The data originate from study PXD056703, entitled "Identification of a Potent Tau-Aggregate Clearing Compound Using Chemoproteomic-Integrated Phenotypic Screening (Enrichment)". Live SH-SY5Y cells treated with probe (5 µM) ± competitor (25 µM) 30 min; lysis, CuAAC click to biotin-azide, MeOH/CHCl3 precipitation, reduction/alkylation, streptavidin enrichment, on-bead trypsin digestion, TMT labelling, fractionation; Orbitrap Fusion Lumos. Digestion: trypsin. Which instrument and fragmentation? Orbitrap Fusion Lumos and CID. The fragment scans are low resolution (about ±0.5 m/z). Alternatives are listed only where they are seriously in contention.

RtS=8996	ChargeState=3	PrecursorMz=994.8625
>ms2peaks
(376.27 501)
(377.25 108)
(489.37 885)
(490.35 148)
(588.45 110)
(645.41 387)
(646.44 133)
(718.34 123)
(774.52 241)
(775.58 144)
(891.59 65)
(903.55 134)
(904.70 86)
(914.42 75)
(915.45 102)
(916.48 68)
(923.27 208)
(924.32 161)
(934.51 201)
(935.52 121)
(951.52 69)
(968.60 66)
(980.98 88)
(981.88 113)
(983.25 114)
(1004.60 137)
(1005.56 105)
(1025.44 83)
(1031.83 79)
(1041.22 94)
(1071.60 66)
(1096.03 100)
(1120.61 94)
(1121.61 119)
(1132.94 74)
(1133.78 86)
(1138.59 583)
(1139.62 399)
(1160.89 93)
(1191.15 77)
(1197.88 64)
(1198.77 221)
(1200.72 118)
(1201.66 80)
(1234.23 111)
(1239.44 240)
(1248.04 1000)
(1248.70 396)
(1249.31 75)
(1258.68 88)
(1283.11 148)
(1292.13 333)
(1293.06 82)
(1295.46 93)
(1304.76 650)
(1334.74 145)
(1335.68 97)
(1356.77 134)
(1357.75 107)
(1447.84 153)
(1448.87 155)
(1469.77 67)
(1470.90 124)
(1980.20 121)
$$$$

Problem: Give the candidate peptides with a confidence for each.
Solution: IFTDLQSEGFPVIETSTLTEEGVIK[+229.1629] (prob. 99%)

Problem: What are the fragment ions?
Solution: 376.27: y1 +K[+229.1629], 489.37: y2 +I, 588.45: y3 +V, 645.41: y4 +G, 774.52: y5 +E, 903.55: y6 +E, 1004.60: y7 +T, 923.27: y15^2, 1025.44: y17^2 +GF, 1132.94: y19^2 +SE, 718.34: b6, 934.51: b8 +SE, 1138.59: b10 +GF, 1334.74: b12 +PV, 1447.84: b13 +I, 1248.04: b23^2, 1200.72: y9-H2O, 1120.61: b10-H2O, 1121.61: b10-NH3, 980.98: b18-H2O^2, 1031.83: b19-H2O^2, 1096.03: b20-H2O^2, 1295.46: b24-H2O^2, 377.25: y1 13C, 490.35: y2 13C, 646.44: y4 13C, 775.58: y5 13C, 904.70: y6 13C, 935.52: b8 13C, 1005.56: y7 13C, 1139.62: b10 13C, 1201.66: y9-H2O 13C, 1335.68: b12 13C, 1448.87: b13 13C